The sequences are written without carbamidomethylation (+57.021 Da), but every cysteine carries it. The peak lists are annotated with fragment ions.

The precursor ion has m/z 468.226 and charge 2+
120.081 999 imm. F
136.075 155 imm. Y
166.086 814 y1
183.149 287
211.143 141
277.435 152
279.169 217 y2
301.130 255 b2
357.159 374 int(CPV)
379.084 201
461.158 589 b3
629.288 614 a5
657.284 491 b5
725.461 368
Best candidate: YHCPVLF
Confidence: highly likely, 95%
Modified residues: only the fixed ones
Calculated monoisotopic mass: 934.4371 Da
Explained intensity: 80%
Backbone bonds with an ion: 4 of 6
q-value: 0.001
Protein match: RING-type E3 ubiquitin-protein ligase PPIL2 (PPIL2, Q13356)
Neutral mass: 934.437 Da

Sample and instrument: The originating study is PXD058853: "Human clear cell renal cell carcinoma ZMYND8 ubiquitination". Species of origin: Homo sapiens. 293T cells expressing HA- or Flag-tagged ZMYND8, ubiquitin and SPOP; anti-HA/anti-Flag agarose pull-down, SDS elution, trypsin digestion; EASY-nLC 1200 reversed-phase nanoLC, Orbitrap Exploris 480, HCD MS/MS, data-dependent acquisition. Sample details: strain: HEK293T; material: cell lysate immunoprecipitate; genotype: overexpression of tagged ZMYND8, ubiquitin and SPOP. The protease used was trypsin. The software merged each recognised isotope cluster into one peak at charge 1.